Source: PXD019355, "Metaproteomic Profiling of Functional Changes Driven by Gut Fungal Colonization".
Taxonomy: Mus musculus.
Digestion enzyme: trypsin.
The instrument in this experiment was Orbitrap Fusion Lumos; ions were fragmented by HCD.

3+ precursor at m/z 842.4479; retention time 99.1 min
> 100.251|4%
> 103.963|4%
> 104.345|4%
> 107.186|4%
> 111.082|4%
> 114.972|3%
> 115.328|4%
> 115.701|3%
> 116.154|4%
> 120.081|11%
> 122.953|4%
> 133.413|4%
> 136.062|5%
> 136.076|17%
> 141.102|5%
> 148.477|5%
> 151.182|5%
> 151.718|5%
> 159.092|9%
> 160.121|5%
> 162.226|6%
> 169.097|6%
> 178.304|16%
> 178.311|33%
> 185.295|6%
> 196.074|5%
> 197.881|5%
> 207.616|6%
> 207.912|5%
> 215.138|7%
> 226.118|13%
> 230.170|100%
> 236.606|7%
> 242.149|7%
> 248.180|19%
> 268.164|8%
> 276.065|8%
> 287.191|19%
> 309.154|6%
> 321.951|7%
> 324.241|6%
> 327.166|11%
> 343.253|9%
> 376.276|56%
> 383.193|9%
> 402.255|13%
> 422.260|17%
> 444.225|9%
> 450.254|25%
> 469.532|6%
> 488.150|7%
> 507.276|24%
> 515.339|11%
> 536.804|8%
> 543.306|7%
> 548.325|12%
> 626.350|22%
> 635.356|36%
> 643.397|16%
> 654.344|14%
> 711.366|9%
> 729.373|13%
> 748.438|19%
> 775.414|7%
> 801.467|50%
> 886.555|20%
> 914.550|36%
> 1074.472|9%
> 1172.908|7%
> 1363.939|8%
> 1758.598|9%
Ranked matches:
  [+229.1629]-ATLQTGLPAGTYC[+57.0215]DVISGDK[+229.1629] [90%]
Mods: a TMT 6/10/11-plex tag on the N-terminus, carbamidomethylation on C13 and a TMT 6/10/11-plex tag on K20 | Elemental formula: C104[13C]8H183N25[15N]2O36S | Monoisotopic mass: 2524.3249 Da | Mass error: -1.2 ppm | Intensity explained: 46% | Backbone bonds with an ion: 9 of 19 | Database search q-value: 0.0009 | Precursor neutral mass: 2524.322 Da | Cleavage: one end was not made by the enzyme
Fragment annotation: tag ion 230.170, y1 376.276, b6 801.467, b7 914.550, y4 635.356, a7 886.555, y5 748.438, imm. Y 136.076, b4 643.397, b2 402.255, PAG internal 226.118, y3 548.325, PAGT internal 327.166, b3 515.339, GLP internal 268.164